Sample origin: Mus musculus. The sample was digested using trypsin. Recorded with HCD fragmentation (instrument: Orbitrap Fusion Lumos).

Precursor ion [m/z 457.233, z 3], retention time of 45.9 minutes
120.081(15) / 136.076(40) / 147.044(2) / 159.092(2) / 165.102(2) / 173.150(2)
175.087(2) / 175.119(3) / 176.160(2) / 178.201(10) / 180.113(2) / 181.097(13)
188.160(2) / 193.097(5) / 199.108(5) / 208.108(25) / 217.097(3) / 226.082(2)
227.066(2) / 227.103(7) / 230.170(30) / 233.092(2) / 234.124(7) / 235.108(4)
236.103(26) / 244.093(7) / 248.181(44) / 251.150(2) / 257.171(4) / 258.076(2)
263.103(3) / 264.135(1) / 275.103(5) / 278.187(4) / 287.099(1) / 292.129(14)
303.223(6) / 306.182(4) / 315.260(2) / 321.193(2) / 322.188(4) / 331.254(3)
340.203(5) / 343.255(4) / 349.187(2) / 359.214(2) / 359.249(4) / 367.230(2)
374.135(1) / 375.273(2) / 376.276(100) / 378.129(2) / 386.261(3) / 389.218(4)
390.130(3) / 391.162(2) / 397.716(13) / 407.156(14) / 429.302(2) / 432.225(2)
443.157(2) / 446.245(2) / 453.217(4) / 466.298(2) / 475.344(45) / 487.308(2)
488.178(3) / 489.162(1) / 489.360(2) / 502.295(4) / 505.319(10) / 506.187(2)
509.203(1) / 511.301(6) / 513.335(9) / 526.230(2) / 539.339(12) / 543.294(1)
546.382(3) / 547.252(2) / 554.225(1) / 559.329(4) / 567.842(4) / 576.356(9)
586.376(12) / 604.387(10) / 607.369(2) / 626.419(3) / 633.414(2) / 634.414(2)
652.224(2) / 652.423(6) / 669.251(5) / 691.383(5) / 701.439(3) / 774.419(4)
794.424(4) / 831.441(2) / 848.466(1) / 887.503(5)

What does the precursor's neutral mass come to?
With 1.00728 as the proton mass, (m/z − 1.00728) × 3 = 1368.677 Da.

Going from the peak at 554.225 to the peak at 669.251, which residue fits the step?
Gap 115.026: aspartate (D), residue mass 115.027.

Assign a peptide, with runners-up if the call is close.
1) YQDFDPEVK(tmt) (confidence 99%)

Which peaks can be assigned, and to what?
376.276 y1
475.344 y2
604.387 y3
701.439 y4
292.129 b2
407.156 b3
554.225 b4
669.251 b5
359.249 y1-NH3
586.376 y3-H2O
275.103 b2-NH3
390.130 b3-NH3
652.224 b5-NH3
264.135 a2
526.230 a4
378.129 internal DFD
391.162 internal QDF
506.187 internal QDFD
120.081 immonium F
136.076 immonium Y
230.170 whole tag

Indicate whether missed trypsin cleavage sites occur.
Missed cleavages: none.

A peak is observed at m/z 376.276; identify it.
Assignment for m/z 376.276: y1, i.e. the last residue (K), charge 1+.